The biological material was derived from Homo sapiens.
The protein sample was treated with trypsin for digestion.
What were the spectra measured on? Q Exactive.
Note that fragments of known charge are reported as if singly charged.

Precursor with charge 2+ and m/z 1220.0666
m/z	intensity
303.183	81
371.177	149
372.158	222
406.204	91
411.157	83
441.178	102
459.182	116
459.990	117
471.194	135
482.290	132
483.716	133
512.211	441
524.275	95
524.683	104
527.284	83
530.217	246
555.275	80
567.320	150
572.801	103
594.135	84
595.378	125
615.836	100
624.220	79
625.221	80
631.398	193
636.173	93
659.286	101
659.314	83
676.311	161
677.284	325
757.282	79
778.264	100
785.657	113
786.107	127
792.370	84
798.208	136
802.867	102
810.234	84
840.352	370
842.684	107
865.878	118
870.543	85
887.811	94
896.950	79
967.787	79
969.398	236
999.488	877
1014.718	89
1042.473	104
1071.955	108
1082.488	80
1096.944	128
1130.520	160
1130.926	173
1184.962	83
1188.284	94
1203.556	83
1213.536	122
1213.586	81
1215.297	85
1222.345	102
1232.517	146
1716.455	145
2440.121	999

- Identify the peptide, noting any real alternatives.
  #1 DQQSAFYEILNMPNLNEEQR 0.99

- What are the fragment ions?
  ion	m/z
y2 +QR	303.183
y8	999.488
y9 +M	1130.520
b3 +DQQ	372.158
b4 +S	459.182
b5 +A	530.217
b6 +F	677.284
b7 +Y	840.352
b8 +E	969.398
b9 +I	1082.488
b4-H2O	441.178
b5-H2O	512.211
b6-H2O	659.286

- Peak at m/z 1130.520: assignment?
  m/z 1130.520 = y9; the last 9 residues (MPNLNEEQR), charge 1+.

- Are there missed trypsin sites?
  No, none.

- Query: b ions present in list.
  b3, b4, b5, b6, b7, b8 and b9.

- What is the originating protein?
  Immunoglobulin G-binding protein A (spa, P38507, Staphylococcus aureus), residues 103 to 122.